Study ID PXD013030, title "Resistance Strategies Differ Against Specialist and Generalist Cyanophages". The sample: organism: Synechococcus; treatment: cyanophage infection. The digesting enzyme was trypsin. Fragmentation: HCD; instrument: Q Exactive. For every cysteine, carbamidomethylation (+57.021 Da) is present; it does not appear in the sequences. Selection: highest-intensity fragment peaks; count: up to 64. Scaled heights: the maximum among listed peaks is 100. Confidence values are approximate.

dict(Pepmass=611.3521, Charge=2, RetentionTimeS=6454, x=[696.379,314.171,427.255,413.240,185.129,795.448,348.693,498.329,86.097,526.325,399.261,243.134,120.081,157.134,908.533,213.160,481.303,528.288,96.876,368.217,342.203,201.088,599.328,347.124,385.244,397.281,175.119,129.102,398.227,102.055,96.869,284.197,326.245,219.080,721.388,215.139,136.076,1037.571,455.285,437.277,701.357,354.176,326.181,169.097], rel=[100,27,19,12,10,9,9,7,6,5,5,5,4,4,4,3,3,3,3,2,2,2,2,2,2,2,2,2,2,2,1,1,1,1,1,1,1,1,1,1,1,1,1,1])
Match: LAELVPAGGAPAR (confident)
Modifications: none | Elemental formula: C54H92N16O16 | Calculated mass: 1220.6877 Da | Share of listed intensity explained: 89% | Bonds covered: 7 of 12 | Observed mass: 1220.690 Da | Stretches of unproven order: L1-A2, G8-A12
Assignments: imm(L/I) at 86.097, imm(E) at 102.055, a(2) at 157.134, int(PA) at 169.097, y(1) at 175.119, b(2) at 185.129, int(AE) at 201.088, int(LV) at 213.160, int(EL-CO) at 215.139, int(EL) at 243.134, b(3) at 314.171, y(3)-NH3 at 326.181, int(ELV) at 342.203, y(8)^2 at 348.693, int(PAGGA) at 354.176, y(9)^2 at 398.227, a(4) at 399.261, int(AELV) at 413.240, b(4) at 427.255, a(5) at 498.329, b(5) at 526.325, y(6) at 528.288, y(7) at 599.328, y(8) at 696.379, y(9) at 795.448, y(10) at 908.533, y(11) at 1037.571